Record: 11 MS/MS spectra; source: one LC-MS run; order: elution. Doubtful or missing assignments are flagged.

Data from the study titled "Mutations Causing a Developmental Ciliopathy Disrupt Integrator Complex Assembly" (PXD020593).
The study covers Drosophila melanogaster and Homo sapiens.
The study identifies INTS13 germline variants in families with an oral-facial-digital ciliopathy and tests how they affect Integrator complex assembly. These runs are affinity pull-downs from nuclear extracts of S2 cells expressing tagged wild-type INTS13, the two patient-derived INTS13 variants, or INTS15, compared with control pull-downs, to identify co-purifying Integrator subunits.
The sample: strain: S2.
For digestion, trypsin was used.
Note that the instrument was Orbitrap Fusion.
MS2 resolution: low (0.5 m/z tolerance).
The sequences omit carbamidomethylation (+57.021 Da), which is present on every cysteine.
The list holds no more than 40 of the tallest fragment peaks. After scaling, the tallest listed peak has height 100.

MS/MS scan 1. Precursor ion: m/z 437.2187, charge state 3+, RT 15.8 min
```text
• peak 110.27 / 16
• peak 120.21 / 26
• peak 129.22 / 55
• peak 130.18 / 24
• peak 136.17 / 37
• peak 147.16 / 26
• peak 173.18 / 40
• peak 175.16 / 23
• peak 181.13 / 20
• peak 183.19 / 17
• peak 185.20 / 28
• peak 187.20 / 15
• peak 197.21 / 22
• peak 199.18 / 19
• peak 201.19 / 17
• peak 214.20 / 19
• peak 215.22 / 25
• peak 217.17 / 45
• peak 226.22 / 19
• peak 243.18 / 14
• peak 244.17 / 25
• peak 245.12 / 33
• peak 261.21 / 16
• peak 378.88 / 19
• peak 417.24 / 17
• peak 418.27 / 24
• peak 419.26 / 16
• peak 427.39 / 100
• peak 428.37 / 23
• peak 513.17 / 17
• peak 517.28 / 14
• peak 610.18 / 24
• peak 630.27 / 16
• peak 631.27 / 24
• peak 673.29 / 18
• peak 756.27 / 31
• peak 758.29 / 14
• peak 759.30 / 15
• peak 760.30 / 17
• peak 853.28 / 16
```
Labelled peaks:
  110.27 imm. H
  129.22 y1-H2O
  136.17 imm. Y
  147.16 y1
  217.17 a2
  226.22 y2-H2O
  244.17 y2
  245.12 b2
  378.88 y6²⁺
  427.39 y7²⁺
  756.27 y6
  853.28 y7
Candidate sequences:
#1 DEVLPPDHYPK	0.99
Monoisotopic mass: 1308.6350 Da
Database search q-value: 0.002
Neutral mass: 1308.634 Da

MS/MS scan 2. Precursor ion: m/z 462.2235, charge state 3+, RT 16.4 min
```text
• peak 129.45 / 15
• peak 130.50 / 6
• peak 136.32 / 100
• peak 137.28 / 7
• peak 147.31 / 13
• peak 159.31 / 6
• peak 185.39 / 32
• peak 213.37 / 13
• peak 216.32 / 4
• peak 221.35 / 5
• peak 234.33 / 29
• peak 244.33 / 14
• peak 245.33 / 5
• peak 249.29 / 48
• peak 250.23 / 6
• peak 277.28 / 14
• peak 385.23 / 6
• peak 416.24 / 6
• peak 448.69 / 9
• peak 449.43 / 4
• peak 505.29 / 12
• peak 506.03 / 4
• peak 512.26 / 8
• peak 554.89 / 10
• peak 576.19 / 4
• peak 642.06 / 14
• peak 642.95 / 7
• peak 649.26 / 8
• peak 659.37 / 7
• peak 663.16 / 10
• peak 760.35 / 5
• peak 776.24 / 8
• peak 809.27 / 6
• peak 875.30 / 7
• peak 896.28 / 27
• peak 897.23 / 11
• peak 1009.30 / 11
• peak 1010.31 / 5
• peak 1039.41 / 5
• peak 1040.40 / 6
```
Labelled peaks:
  136.32 imm. Y
  147.31 y1
  234.33 y2
  249.29 a2
  277.28 b2
  448.69 y7²⁺
  505.29 y8²⁺
  512.26 y4
  554.89 y9²⁺
  649.26 y5
  809.27 y6
  896.28 y7
  897.23 y7 M+1
  1009.30 y8
  1010.31 y8 M+1
Candidate sequences:
#1 YLVLSCHYDSK	0.99
Monoisotopic mass: 1383.6493 Da
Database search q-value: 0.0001
Neutral mass: 1383.649 Da

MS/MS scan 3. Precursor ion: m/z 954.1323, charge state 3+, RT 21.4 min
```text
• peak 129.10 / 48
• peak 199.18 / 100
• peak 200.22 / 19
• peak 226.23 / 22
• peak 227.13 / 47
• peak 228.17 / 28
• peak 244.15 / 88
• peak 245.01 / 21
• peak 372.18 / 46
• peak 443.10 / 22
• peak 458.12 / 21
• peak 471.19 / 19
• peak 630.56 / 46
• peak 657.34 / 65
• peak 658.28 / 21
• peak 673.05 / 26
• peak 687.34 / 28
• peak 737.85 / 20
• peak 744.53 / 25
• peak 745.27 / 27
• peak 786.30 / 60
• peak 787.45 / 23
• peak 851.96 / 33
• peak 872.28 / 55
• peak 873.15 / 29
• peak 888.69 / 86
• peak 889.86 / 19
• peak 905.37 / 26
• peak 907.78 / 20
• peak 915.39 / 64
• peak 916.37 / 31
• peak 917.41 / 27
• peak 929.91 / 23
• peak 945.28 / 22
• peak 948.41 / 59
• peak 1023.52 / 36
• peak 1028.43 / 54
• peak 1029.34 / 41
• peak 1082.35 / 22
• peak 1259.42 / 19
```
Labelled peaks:
  129.10 y1-H2O
  199.18 a2
  226.23 y2-H2O
  227.13 b2
  244.15 y2
  372.18 y3
  458.12 y8²⁺
  471.19 y4
  630.56 b11²⁺
  657.34 y6
  658.28 y6 M+1
  687.34 b6 or y12²⁺
  744.53 b13²⁺
  745.27 y13²⁺
  786.30 y7
  787.45 y7 M+1
  905.37 b24³⁺
  915.39 y8
  948.41 prec-H2O³⁺
  1023.52 y18²⁺
  1028.43 y9
  1029.34 y9 M+1
  1259.42 b11
Candidate sequences:
#1 LIEETTKDVDDIDESELEEGEVKPK	0.99
Monoisotopic mass: 2859.3761 Da
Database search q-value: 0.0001
From protein: LD26477p (Vostok, Q7K4R2)
Protein positions: 163-187
Species: Drosophila melanogaster
Neutral mass: 2859.375 Da

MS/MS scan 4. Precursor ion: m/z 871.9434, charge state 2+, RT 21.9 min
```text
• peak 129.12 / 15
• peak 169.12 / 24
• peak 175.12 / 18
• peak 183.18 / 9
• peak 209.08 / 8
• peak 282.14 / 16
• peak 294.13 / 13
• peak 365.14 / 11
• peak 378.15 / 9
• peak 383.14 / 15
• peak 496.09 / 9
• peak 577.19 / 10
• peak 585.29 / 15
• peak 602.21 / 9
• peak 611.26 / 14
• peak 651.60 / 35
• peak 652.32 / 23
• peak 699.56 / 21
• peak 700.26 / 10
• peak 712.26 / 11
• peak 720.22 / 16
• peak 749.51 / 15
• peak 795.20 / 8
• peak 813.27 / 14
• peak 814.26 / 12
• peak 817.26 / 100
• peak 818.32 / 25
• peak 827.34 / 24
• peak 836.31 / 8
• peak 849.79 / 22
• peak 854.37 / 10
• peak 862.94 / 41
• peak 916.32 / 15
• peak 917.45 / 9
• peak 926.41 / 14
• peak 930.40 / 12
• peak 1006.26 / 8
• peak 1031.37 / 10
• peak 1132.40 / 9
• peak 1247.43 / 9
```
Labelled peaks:
  129.12 y1-H2O
  169.12 b2
  282.14 b3
  365.14 b4-H2O
  378.15 y4
  383.14 b4
  496.09 b5
  611.26 b6
  720.22 y8
  813.27 b8
  817.26 y9
  818.32 y9 M+1
  827.34 y17-H2O²⁺
  836.31 y17²⁺
  862.94 prec-H2O²⁺
  926.41 b9
  930.40 y10
  1132.40 y12
  1247.43 y13
Candidate sequences:
#1 APLTLDSDLPPSSAGSSK	0.99
Monoisotopic mass: 1741.8734 Da
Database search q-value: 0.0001
From protein: Without children, isoform B (woc, A8JRE3)
Protein positions: 953-970
Species: Drosophila melanogaster
Neutral mass: 1741.872 Da

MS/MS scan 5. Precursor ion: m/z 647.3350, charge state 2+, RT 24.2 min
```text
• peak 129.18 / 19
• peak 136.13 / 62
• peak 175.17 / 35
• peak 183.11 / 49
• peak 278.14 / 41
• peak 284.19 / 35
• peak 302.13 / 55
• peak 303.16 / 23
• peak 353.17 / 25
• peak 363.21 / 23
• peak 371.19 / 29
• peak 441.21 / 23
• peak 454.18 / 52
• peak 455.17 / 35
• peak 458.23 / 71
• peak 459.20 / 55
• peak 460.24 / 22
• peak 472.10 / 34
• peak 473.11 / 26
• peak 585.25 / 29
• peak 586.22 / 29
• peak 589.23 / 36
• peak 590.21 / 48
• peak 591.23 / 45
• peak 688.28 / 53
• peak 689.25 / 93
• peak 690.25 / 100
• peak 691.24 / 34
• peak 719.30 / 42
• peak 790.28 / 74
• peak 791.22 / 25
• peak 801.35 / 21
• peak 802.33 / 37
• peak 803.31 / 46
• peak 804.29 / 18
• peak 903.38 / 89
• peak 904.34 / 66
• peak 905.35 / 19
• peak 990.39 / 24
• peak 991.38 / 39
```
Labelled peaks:
  136.13 imm. Y
  175.17 y1
  278.14 b3
  363.21 a4
  590.21 y10²⁺
  719.30 y6
  790.28 y7
  791.22 y7 M+1
  903.38 y8
  904.34 y8 M+1
  990.39 b10
Candidate sequences:
#1 GGYILAAMNVER	0.99
Monoisotopic mass: 1292.6547 Da
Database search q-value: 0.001
Neutral mass: 1292.655 Da

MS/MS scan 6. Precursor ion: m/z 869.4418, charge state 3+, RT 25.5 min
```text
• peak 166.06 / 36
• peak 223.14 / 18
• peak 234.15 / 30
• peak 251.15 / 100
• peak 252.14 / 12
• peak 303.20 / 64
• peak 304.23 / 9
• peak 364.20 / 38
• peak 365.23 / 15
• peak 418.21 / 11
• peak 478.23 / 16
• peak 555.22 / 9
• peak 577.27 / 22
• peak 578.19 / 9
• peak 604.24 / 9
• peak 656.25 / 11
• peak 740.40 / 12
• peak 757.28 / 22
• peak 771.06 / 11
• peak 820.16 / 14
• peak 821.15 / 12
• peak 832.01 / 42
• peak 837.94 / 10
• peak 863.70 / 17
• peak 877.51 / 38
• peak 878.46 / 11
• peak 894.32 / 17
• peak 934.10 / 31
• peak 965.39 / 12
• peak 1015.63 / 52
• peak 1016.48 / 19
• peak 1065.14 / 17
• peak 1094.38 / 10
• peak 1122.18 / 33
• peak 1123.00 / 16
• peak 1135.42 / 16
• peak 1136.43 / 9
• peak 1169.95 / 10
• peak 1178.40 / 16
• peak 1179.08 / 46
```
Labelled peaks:
  223.14 a2
  251.15 b2
  303.20 y2
  364.20 b3
  418.21 y3
  478.23 b4
  555.22 y4
  577.27 b5
  578.19 b5 M+1
  656.25 y5
  740.40 b6
  757.28 y6
  771.06 y13²⁺
  820.16 y14²⁺
  832.01 y22³⁺
  863.70 prec-H2O³⁺
  877.51 y16²⁺
  894.32 y7
  934.10 y17²⁺
  965.39 y8
  1015.63 y18²⁺
  1065.14 y19²⁺
  1094.38 y9
  1122.18 y20²⁺
  1179.08 y21²⁺
Candidate sequences:
#1 IHLNVYLGGVAFLDEAHTTHDQR	0.99
Monoisotopic mass: 2605.3037 Da
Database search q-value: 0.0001
From protein: Exosome complex component RRP45 (Rrp45, Q8T4A9)
Protein positions: 82-104
Species: Drosophila melanogaster
Neutral mass: 2605.304 Da

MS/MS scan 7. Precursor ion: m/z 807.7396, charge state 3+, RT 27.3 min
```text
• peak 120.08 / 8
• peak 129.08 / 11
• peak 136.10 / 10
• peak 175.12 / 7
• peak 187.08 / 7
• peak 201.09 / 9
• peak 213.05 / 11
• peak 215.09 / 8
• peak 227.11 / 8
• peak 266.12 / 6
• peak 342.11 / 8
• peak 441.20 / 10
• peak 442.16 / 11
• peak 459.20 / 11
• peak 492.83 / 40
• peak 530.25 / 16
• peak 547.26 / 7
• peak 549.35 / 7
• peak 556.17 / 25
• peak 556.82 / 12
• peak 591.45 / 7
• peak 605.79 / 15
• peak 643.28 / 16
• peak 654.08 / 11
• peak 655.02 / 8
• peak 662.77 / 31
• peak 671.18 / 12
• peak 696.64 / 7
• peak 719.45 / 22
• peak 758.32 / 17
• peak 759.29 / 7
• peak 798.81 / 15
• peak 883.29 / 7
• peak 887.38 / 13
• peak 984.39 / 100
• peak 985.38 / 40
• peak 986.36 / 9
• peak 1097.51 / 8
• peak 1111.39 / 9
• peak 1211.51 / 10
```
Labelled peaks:
  120.08 imm. F
  175.12 y1
  266.12 b2
  441.20 y4-H2O
  459.20 y4
  492.83 y9²⁺
  530.25 y5
  549.35 y10²⁺
  556.17 b9²⁺
  605.79 b10²⁺
  643.28 y6
  662.77 b11²⁺
  671.18 b5
  719.45 b12²⁺
  758.32 y7
  759.29 y7 M+1
  883.29 b7
  887.38 y8
  984.39 y9
  985.38 y9 M+1
  1097.51 y10
  1111.39 b9
  1211.51 y11
Candidate sequences:
#1 HKFEEPDLDVNLPEDIAGNLR	0.99
Monoisotopic mass: 2420.1972 Da
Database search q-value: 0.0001
From protein: Ribosome biogenesis protein NOP53 (CG1785, Q9W3C2)
Protein positions: 386-406
Species: Drosophila melanogaster
Neutral mass: 2420.197 Da

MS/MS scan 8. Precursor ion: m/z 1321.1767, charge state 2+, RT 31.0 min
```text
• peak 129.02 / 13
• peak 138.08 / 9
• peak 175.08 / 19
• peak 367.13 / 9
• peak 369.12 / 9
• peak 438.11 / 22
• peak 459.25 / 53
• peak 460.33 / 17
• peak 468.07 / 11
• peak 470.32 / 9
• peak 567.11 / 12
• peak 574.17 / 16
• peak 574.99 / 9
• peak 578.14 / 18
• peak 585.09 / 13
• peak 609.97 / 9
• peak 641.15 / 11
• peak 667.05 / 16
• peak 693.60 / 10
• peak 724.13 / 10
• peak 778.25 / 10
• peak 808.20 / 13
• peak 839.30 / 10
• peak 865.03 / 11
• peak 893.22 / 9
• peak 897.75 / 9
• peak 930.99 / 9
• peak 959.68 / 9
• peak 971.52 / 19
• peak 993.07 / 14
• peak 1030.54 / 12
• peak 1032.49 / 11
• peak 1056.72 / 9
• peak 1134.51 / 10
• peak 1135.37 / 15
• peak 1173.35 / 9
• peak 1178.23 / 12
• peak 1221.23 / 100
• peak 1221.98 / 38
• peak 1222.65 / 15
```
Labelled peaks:
  175.08 y1
  367.13 a4
  459.25 y4
  460.33 y4 M+1
  574.17 y5
  971.52 y9
  1134.51 y10
  1221.23 y23²⁺
Candidate sequences:
#1 SLPPDQEVGAVSVVEYGQLVDGQVR	0.90
Monoisotopic mass: 2640.3395 Da
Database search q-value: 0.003
From protein: Purple acid phosphatase (Dmel\CG1637, X2JB52)
Protein positions: 62-86
Species: Drosophila melanogaster
Neutral mass: 2640.339 Da

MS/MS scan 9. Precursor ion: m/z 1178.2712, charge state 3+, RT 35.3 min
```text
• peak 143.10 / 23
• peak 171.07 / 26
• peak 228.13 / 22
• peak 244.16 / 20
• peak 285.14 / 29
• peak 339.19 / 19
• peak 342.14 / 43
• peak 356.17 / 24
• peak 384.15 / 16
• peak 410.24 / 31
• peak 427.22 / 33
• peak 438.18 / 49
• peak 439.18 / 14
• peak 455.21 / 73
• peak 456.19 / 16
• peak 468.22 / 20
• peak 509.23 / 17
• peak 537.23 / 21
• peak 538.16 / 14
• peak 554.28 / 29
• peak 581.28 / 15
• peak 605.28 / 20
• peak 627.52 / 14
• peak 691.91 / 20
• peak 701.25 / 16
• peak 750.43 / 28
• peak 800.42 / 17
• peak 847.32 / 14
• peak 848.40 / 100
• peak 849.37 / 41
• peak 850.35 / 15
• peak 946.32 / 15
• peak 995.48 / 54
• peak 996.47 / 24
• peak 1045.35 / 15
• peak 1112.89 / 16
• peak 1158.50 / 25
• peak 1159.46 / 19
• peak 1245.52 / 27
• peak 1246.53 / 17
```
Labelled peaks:
  143.10 a2
  171.07 b2
  228.13 b3
  244.16 y2
  342.14 b4
  427.22 a5
  438.18 b5-NH3
  439.18 b5-NH3 M+1
  455.21 b5
  456.19 b5 M+1
  468.22 y4
  537.23 b6-NH3
  554.28 b6
  581.28 y5
  750.43 b15²⁺
  847.32 b17-H2O²⁺
  848.40 y8
  849.37 y8 M+1
  995.48 y9
  996.47 y9 M+1
  1158.50 y10
  1159.46 y10 M+1
  1245.52 y11 or y22²⁺
Candidate sequences:
#1 AVGNIVTGSDEQTQVVLNYDALSYFPGLLSHPK	0.90
Monoisotopic mass: 3531.7886 Da
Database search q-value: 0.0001
From protein: Karyopherin alpha 3 (Kap-alpha3, O76522)
Protein positions: 302-334
Species: Drosophila melanogaster
Neutral mass: 3531.792 Da

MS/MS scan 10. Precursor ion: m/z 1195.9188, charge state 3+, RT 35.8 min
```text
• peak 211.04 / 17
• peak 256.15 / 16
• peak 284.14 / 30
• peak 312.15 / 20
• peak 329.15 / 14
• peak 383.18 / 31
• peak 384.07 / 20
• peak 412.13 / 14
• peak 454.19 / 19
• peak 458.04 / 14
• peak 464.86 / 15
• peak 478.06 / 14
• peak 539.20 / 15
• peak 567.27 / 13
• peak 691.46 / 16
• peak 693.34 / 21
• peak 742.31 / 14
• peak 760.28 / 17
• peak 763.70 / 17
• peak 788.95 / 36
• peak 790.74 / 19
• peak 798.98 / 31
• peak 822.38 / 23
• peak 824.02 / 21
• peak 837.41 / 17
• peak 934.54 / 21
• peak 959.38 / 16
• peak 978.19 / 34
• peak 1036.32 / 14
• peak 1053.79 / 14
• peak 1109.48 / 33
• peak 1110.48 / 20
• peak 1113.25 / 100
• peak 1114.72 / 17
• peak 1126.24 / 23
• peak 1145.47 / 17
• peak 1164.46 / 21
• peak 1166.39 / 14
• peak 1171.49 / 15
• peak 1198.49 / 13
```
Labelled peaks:
  312.15 b3-H2O
  329.15 y3-H2O
  458.04 b4
  478.06 y4
  693.34 y6
  742.31 b7-H2O
  760.28 b7
  788.95 y15²⁺
  798.98 b15²⁺
  822.38 y7
  978.19 y9
  1053.79 b20²⁺
  1164.46 y11
Candidate sequences:
#1 ESLQSTNPTNAPWVALVNSPITTADGVESQMEAK	0.60
#2 other	0.40
Neutral mass: 3584.735 Da

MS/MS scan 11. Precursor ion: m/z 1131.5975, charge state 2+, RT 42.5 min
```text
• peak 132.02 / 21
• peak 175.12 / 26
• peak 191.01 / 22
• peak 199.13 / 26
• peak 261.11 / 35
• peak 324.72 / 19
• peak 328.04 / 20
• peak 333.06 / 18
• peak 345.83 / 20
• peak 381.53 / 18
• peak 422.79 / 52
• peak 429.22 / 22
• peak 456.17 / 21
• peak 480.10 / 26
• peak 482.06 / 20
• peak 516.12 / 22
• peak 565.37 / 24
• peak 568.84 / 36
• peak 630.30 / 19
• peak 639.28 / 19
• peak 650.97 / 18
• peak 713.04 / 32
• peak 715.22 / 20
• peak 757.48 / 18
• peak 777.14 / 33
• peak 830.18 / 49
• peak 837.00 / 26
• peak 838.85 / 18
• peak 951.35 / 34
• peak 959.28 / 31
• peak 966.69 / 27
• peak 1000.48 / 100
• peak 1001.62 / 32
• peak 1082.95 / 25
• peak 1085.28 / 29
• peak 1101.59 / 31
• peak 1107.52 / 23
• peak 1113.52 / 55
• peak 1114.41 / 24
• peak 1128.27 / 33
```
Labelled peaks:
  175.12 y1
  516.12 y4
  630.30 b6
  715.22 a7
  830.18 y7
  1000.48 y9
  1001.62 y9 M+1
  1113.52 y10
  1114.41 y10 M+1
Candidate sequences:
#1 SNILDSICFVLGISNLQNVR	0.90
Monoisotopic mass: 2261.1838 Da
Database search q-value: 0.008
Neutral mass: 2261.180 Da